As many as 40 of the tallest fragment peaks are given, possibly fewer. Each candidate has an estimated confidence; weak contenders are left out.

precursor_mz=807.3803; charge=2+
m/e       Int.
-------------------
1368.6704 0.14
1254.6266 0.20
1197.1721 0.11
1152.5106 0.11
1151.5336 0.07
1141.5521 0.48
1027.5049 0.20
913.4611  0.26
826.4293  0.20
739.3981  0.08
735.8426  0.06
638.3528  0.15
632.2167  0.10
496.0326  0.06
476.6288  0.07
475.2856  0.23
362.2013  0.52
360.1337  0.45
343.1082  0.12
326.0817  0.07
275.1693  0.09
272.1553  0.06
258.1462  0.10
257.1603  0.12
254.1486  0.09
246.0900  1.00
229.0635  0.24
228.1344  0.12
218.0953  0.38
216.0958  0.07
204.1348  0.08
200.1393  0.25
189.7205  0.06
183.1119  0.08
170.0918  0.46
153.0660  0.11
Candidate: NMNINNSSTYISQK (firm)
Mods: none | Monoisotopic mass: 1612.7515 Da | Precursor mass error: -3.4 ppm | Cleavages seen: 11 of 13 | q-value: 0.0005 | Residues whose order the peaks leave open: N1-M2, Q13-K14
Fragment ions:
y2 275.1693
y3 362.2013
y4 475.2856
y5 638.3528
y6 739.3981
y7 826.4293
y8 913.4611
y9 1027.5049
y10 1141.5521
y11 1254.6266
y12 1368.6704
b2 246.0900
b3 360.1337
y2-18 257.1603
y2-17 258.1462
b2-17 229.0635
b3-17 343.1082
a2 218.0953
internal NI-28 200.1393
internal SQ 216.0958
internal NI 228.1344

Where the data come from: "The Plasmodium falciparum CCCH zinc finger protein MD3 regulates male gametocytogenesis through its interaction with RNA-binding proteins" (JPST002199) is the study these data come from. Sample details: organism: Plasmodium falciparum. Protease used: trypsin. The spectra were recorded with HCD fragmentation.